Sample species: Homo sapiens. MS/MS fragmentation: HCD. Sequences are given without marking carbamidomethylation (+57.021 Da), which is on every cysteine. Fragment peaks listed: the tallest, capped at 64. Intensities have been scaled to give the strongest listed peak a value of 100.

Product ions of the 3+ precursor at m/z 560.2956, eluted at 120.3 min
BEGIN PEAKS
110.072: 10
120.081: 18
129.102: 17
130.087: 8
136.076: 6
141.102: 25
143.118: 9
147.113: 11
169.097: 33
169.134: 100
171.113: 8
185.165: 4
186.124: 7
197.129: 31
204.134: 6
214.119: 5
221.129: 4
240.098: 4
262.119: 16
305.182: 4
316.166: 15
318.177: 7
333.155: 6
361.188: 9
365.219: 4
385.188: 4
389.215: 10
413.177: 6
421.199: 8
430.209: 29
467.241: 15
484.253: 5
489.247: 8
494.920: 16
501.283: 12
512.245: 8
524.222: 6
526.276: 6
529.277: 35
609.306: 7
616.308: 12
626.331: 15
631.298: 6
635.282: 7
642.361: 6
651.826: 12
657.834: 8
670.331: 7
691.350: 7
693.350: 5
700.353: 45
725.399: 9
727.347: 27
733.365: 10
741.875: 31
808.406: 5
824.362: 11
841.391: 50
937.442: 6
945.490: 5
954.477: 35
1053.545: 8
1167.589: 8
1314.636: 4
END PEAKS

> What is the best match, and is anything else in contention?
PVPAFNVINGGSHAGNK [98%]

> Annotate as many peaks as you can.
y1 (147.113); y3 (318.177); y4 (389.215); y5 (526.276); y7 (670.331); y8 (727.347); y9 (841.391); y9^2+ (421.199); y10 (954.477); y11 (1053.545); y12 (1167.589); y13^2+ (657.834); y14^2+ (693.350); y15^2+ (741.875); y15^3+ (494.920); b2 (197.129); b4 (365.219); b6 (626.331); b7 (725.399); y1-H2O (129.102); y1-NH3 (130.087); y9-NH3 (824.362); y10-NH3 (937.442); y15-NH3^2+ (733.365); b6-NH3 (609.306); a2 (169.134); internal PA-CO (141.102); internal PA (169.097); internal NV-CO (186.124); internal NV (214.119); internal FN (262.119); internal PAF (316.166); internal AFN (333.155); internal FNV (361.188); internal PAFN (430.209); internal PAFNV (529.277); internal PAFNVI (642.361); H immonium (110.072); F immonium (120.081)